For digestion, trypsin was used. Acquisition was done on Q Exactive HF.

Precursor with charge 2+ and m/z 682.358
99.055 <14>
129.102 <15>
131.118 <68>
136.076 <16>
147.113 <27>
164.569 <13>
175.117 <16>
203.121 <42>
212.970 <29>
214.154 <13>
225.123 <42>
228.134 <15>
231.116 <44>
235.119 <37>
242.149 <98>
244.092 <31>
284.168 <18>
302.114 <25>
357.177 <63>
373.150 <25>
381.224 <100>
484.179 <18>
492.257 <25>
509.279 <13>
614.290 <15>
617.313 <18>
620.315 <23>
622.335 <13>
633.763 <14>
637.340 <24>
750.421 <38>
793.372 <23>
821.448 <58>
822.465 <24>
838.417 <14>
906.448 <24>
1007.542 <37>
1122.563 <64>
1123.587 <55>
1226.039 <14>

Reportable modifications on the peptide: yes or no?
No, nothing to report.

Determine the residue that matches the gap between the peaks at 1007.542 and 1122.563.
They sit 115.021 apart, and that matches aspartate (D) (residue mass 115.027).

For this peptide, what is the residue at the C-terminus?
Lysine (K)

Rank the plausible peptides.
LQDWALQQPHK (confidence 99%)

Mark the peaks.
y1-H2O at 129.102; y1 at 147.113; a2 at 214.154; b2-NH3 at 225.123; internal PH at 235.119; b2 at 242.149; internal QD at 244.092; y2 at 284.168; internal DW at 302.114; b3 at 357.177; internal DWA at 373.150; y3 at 381.224; y4-NH3 at 492.257; y4 at 509.279; b5 at 614.290; y10-NH3^2 at 617.313; y5-NH3 at 620.315; y5 at 637.340; y6 at 750.421; y7 at 821.448; b7-NH3 at 838.417; y8 at 1007.542; y9 at 1122.563

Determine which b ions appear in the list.
b2, b3 and b5.